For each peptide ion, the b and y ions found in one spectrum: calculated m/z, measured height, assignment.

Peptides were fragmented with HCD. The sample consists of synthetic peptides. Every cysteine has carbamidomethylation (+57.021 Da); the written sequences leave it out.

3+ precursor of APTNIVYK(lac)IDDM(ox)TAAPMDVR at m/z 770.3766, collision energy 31
169.0972=117 <b2>|175.1190=602 <y1>|270.1448=74 <b3>|274.1874=959 <y2>|309.1574=317 <y5++>|344.6760=39 <y6++>|380.1945=19 <y7++>|384.1878=160 <b4>|
389.2143=104 <y3>|497.2718=512 <b5>|504.2361=44 <y9++>|594.3190=26 <b10++>|596.3402=340 <b6>|617.3076=999 <y5>|619.2630=31 <y11++>|688.3447=697 <y6>|
759.3818=708 <y7>|811.3925=14 <b14++>|860.4294=259 <y8>|906.9290=33 <y15++>|959.5197=165 <b8>|1007.4648=31 <y9>|1018.4712=15 <b18++>|1072.6038=173 <b9>|
1122.4918=18 <y10>|1187.6306=13 <b10>|1237.5188=50 <y11>|1302.6576=185 <b11>|1713.7822=8 <y14>

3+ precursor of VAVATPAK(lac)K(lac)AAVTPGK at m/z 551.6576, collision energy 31
147.1128=999 <y1>|171.1128=919 <b2>|204.1343=97 <y2>|270.1812=236 <b3>|301.1870=827 <y3>|341.2183=14 <b4>|402.2347=356 <y4>|422.2504=41 <y8++>|
442.2660=177 <b5>|501.3031=43 <y5>|522.3084=128 <y9++>|572.3402=230 <y6>|606.3533=300 <y11++>|610.3559=55 <b7>|643.3774=317 <y7>|810.4720=22 <b8>|
843.4935=117 <y8>|1010.5881=14 <b9>|1043.6095=26 <y9>|1081.6252=15 <b10>

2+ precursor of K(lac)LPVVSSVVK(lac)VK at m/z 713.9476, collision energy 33
147.1128=52 <y1>|246.1812=38 <y2>|314.2074=209 <b2>|411.2602=55 <b3>|446.2973=153 <y3>|510.3286=22 <b4>|545.3657=131 <y4>|557.3475=202 <y10++>|
609.3970=10 <b5>|613.8896=15 <y11++>|644.4341=59 <y5>|731.4662=121 <y6>|818.4982=402 <y7>|917.5666=556 <y8>|1016.6350=128 <y9>|1113.6877=999 <y10>|
1226.7719=16 <y11>

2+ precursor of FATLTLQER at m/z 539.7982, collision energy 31
175.1190=897 <y1>|219.1128=323 <b2>|304.1616=106 <y2>|320.1605=311 <b3>|323.6796=41 <y5++>|432.2201=141 <y3>|545.3042=414 <y4>|646.3519=999 <y5>|
759.4359=274 <y6>|775.4349=78 <b7>|860.4836=363 <y7>|931.5208=258 <y8>

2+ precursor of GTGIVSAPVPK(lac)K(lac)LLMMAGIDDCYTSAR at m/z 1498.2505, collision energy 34
175.1190=796 <y1>|216.0979=347 <b3>|329.1819=999 <b4>|333.1881=732 <y3>|428.2504=428 <b5>|434.2358=441 <y4>

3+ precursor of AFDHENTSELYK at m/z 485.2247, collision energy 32
147.1128=999 <y1>|219.1128=174 <b2>|310.1761=313 <y2>|370.6949=24 <y6++>|408.1696=52 <b7++>|423.2602=226 <y3>|552.3028=127 <y4>|560.7671=179 <y9++>|
600.2413=36 <b5>|618.2806=349 <y10++>|639.3348=227 <y5>|654.2806=87 <b11++>|691.8148=34 <y11++>|714.2842=76 <b6>|815.3318=27 <b7>|854.4254=51 <y7>|
983.4680=81 <y8>|1031.4065=16 <b9>